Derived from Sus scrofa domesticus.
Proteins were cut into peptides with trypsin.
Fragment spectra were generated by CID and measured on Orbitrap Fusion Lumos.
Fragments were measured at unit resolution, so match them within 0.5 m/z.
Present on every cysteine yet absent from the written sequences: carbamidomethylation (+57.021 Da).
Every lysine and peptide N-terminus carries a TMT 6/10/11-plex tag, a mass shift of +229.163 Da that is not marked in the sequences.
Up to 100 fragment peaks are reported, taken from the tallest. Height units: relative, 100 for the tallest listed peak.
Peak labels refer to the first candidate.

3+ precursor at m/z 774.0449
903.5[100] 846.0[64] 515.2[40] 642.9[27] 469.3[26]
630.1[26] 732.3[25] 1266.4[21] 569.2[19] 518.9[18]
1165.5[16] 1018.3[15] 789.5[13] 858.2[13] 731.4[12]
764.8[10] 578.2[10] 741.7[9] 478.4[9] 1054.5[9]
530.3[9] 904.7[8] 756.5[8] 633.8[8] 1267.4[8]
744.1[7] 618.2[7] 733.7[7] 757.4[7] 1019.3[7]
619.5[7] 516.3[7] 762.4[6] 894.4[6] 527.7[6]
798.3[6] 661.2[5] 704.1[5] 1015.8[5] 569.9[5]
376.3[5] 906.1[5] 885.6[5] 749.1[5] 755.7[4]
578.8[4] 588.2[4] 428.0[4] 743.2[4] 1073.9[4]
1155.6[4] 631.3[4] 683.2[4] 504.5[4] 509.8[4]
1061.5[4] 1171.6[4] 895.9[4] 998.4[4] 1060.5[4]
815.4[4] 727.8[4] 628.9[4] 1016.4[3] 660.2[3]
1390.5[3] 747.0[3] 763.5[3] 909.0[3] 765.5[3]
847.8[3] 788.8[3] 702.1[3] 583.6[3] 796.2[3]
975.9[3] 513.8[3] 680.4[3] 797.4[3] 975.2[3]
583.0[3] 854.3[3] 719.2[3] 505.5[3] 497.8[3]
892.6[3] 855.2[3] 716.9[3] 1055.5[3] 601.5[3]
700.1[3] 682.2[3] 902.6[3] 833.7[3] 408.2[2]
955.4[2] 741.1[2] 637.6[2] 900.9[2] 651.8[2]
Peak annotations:
469.3 b6-H2O++
478.4 b6++
515.2 y4
516.3 y4 13C
518.9 b7-H2O++
530.3 b2
569.2 b8-H2O++
578.2 b8++
630.1 y5
631.3 y5 13C
642.9 b9-H2O++
732.3 b10++
743.2 y6
789.5 b11++
846.0 b12++
854.3 b5
858.2 y7
903.5 b13++
955.4 b6
1018.3 y8
1019.3 y8 13C
1054.5 b7
1055.5 b7 13C
1155.6 b8
1165.5 y9
1266.4 y10
1267.4 y10 13C
Peptide call: HYPLNTVTFCDLDPQDR
Chance of being right: 99%
Modified residues: only the fixed ones
Precursor error: -1.2 ppm
Share of listed intensity explained: 62%
Measured neutral mass: 2319.113 Da